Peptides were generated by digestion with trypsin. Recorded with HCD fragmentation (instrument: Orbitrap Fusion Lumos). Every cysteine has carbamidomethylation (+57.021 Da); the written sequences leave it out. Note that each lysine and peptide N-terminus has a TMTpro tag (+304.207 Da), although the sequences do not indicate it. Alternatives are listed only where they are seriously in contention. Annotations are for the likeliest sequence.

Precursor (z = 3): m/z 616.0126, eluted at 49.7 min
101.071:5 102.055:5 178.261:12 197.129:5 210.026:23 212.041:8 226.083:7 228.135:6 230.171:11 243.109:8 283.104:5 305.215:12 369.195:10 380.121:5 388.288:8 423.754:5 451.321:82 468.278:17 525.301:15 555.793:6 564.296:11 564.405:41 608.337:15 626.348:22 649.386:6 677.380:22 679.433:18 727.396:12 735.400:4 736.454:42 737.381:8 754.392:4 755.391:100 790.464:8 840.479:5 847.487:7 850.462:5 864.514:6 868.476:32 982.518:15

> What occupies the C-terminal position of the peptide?
The residue is lysine (K).

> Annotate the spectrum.
451.32 is y1 +K; 564.41 is y2 +L; 679.43 is y3 +D; 736.45 is y4 +G; 864.51 is y5 +Q; 468.28 is b1 +Y; 525.30 is b2 +G; 626.35 is b3 +T; 755.39 is b4 +E; 868.48 is b5 +L; 982.52 is b6 +N; 847.49 is y5-NH3; 423.75 is y5-H2O²⁺; 608.34 is b3-H2O; 737.38 is b4-H2O; 850.46 is b5-H2O; 727.40 is a4; 840.48 is a5; 228.14 is int(LN); 243.11 is int(NQ); 101.07 is Imm-Q; 102.06 is Imm-E; 305.22 is whole tag

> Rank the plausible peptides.
1) YGTELNQGDLK (prob. 0.99)

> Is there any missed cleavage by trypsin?
No, none.